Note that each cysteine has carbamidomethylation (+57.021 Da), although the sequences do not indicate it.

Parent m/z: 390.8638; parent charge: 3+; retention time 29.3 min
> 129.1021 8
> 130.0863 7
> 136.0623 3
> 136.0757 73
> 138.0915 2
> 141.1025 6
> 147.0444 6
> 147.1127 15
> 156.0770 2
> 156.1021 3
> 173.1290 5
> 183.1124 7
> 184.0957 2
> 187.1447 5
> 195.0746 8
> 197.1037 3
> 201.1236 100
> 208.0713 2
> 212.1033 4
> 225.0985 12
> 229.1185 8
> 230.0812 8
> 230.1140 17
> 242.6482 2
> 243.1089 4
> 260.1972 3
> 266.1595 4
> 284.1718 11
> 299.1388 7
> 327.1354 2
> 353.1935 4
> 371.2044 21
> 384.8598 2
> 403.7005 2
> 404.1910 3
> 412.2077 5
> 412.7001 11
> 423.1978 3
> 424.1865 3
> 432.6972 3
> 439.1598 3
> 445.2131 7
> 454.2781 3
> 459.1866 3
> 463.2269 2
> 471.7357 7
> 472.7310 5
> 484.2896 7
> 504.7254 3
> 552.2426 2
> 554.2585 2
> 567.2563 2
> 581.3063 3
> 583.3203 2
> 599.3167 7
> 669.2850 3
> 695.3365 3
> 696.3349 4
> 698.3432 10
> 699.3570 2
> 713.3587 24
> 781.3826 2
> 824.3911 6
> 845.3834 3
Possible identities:
1. DLTQNDISHK, probability 0.99
Modifications: none; Formula: C48H79N15O19; Bonds covered: 7 of 9; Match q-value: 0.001; Source protein: Glycine--tRNA ligase (RvY_09572-1, A0A1D1VBZ8); Organism: Ramazzottius varieornatus; Precursor neutral mass: 1169.570 Da; Stretches of unproven order: D1-L2, T3-Q4
Explained peaks:
129.1021: y1-18
130.0863: y1-17
147.1127: y1
197.1037: SH-28 internal
201.1236: a2
212.1033: TQ-18 internal
225.0985: SH internal
229.1185: b2
230.1140: TQ internal
242.6482: y4^2+
243.1089: QN internal
266.1595: y2-18
284.1718: y2
353.1935: y3-18
371.2044: y3
384.8598: parent-18^3+
412.2077: y7-18^2+
412.7001: y7-17^2+
459.1866: TQND internal
463.2269: y8-17^2+
471.7357: y8^2+
484.2896: y4
554.2585: b5-18
581.3063: y5-18
599.3167: y5
669.2850: b6-18
696.3349: y6-17
713.3587: y6
824.3911: y7-17

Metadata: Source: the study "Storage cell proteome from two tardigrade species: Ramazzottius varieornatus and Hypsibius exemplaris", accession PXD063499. Species listed for the study: Ramazzottius varieornatus and Hypsibius exemplaris. The proteins were cleaved with trypsin. The fragmentation method was HCD, and the measurements were made on Orbitrap Exploris 480.